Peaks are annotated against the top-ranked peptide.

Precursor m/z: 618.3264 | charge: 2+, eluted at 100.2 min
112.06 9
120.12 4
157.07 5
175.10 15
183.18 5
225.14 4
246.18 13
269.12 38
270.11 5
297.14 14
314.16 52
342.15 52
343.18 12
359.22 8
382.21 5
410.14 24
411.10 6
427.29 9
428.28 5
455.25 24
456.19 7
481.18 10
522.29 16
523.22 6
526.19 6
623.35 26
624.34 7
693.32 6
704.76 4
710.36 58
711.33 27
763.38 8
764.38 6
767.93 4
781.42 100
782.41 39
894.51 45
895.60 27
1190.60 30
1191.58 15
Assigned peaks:
781.42  y7
710.36  y6
342.15  b2
314.16  a2
894.51  y8
782.41  y7 isotope
711.33  y6 isotope
895.60  y8 isotope
623.35  y5
455.25  b3
522.29  y4
175.10  y1
246.18  y2
427.29  a3
359.22  y3
763.38  y7-H2O
624.34  y5 isotope
456.19  b3 isotope
526.19  b4
523.22  y4 isotope
693.32  y6-NH3
157.07  y1-H2O
382.21  y7-H2O++
Proposed sequence: C(+125.05)LLASTYLAR - 99%
Mods: N-ethylmaleimide on C1
Formula: C55H90N14O16S
Theoretical neutral mass: 1234.6380 Da
Precursor error: +0.2 ppm
Share of listed intensity explained: 74%
Bond coverage: 8 of 9
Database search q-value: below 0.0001
Order taken from the database: C1-L2

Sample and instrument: Species in the dataset: Homo sapiens and Mus musculus. Sample details: extract: in-gel tryptic digest. Proteins were cut into peptides with trypsin. Mass spectrometer: Orbitrap Fusion Lumos. Fragmentation method: HCD. Fragment tolerance: 0.5 m/z.